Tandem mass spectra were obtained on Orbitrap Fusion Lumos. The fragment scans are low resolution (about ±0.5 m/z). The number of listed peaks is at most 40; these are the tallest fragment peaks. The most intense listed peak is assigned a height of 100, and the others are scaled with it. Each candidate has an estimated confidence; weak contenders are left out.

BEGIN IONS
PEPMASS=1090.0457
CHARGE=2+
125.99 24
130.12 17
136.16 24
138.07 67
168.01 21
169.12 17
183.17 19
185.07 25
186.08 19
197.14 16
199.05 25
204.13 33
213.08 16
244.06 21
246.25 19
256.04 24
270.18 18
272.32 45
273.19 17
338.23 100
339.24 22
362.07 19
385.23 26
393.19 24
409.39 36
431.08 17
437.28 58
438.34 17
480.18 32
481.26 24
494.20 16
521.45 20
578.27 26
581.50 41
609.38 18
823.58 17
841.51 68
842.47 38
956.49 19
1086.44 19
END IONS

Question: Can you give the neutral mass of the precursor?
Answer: 2178.077 Da, i.e. (m/z − 1.00728) × 2.

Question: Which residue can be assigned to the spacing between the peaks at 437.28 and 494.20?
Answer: Spacing 56.92 -> glycine (G), residue mass 57.02.

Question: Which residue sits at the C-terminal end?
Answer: Lysine, symbol K.

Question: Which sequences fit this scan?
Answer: [Ammonia-loss]-QILVGDIGDTVEDPYTSFVK [99%]

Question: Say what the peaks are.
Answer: 246.25 -> y2; 393.19 -> y3; 480.18 -> y4; 581.50 -> y5; 841.51 -> y7; 956.49 -> y8; 338.23 -> b3; 437.28 -> b4; 494.20 -> b5; 609.38 -> b6; 130.12 -> y1-NH3; 197.14 -> a2; 409.39 -> a4; 136.16 -> imm. Y; 438.34 -> b4 isotope; 842.47 -> y7 isotope